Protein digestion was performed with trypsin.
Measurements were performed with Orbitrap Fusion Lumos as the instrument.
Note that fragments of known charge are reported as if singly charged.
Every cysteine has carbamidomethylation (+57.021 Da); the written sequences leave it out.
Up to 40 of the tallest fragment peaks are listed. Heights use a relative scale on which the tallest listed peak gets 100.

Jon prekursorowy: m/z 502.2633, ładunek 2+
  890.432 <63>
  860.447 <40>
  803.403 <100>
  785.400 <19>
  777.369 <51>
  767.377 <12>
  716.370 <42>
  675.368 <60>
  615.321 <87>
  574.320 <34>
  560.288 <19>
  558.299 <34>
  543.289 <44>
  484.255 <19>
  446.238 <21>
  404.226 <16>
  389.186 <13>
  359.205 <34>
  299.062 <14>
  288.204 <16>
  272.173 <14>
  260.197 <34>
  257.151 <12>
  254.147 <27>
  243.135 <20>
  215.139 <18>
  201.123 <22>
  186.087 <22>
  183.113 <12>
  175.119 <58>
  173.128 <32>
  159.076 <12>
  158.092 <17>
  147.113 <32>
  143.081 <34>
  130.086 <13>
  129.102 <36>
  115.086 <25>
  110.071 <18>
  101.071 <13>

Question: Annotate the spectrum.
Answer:
  175.119 y1
  272.173 y2
  558.299 y5
  615.321 y6
  716.370 y7
  803.403 y8
  890.432 y9
  201.123 b2
  158.092 y1-NH3
  484.255 y4-NH3
  183.113 b2-H2O
  173.128 a2
  159.076 internal-TG
  186.087 internal-GQ
  101.071 imm(Q)

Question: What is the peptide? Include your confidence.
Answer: LSSTGGQTPR
Reliability: 99%

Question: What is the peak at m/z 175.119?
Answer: For m/z 175.119, the assignment is y1: the last residue (R), charge 1+.

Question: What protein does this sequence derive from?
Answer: Protein IWS1 homolog (Iws1, Q8C1D8), residues 665 to 674.

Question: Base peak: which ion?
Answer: m/z 803.403 corresponds to y8, i.e. the last 8 residues (STGGQTPR), charge 1+.